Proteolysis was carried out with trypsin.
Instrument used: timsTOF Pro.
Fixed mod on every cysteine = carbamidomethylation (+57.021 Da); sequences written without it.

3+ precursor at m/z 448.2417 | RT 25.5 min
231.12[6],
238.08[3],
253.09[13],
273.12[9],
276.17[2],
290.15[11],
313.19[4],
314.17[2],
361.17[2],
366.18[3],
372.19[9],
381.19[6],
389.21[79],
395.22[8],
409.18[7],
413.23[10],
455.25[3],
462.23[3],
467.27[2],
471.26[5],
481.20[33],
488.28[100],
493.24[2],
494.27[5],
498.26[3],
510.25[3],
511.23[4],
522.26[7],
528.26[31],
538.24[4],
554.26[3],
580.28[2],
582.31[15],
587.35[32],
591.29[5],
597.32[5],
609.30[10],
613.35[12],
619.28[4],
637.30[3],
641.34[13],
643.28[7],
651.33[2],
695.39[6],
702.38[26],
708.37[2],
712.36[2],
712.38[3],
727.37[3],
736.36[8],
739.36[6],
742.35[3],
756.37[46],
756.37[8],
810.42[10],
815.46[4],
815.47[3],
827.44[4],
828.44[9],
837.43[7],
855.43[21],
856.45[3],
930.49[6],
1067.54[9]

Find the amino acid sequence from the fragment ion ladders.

The neutral mass is 1341.703 Da for the 3+ precursor at m/z 448.2417.

Beginning at water plus a proton (19.018), read the y ions from the C-terminus:
y2 290.15: +271.13 = possibly D + R
y3 389.21: +99.06 = V
y4 488.28: +99.07 = V
y5 587.35: +99.07 = V
y6 702.38: +115.03 = D
y7 815.46: +113.08 = L/I
y8 930.49: +115.03 = D
y9 1067.54: +137.05 = H
From the final y ion to the whole peptide (MH+): 275.17 = possibly F + K

Stepping through the b ions from the N-terminus, beginning from a proton (1.007):
b2 276.17: +275.16 = possibly F + K
b3 413.23: +137.06 = H
b4 528.26: +115.03 = D
b5 641.34: +113.08 = L/I
b6 756.37: +115.03 = D
b7 855.43: +99.06 = V

Reading, N- to C-terminus: {275.16}HDLDVVV{271.13} (unresolved stretches are given as masses). Leu and Ile weigh the same, so both are written L.

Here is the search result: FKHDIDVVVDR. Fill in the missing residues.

The gap of 275.16 is FK, calculated 275.163.
The gap of 271.13 is DR, calculated 271.128.
Calculated mass 1341.704 Da; observed 1341.703 Da.

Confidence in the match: firm
Peak identities:
290.15 y2
389.21 y3
488.28 y4
587.35 y5
702.38 y6
815.46 y7
930.49 y8
1067.54 y9
276.17 b2
413.23 b3
528.26 b4
641.34 b5
756.37 b6
855.43 b7
273.12 y2-NH3
372.19 y3-NH3
471.26 y4-NH3
395.22 b3-H2O
511.23 b4-NH3
837.43 b7-H2O
613.35 a5
827.44 a7
253.09 internal HD
314.17 internal DVV
366.18 internal HDI
381.19 internal KHD
481.20 internal HDID
494.27 internal KHDI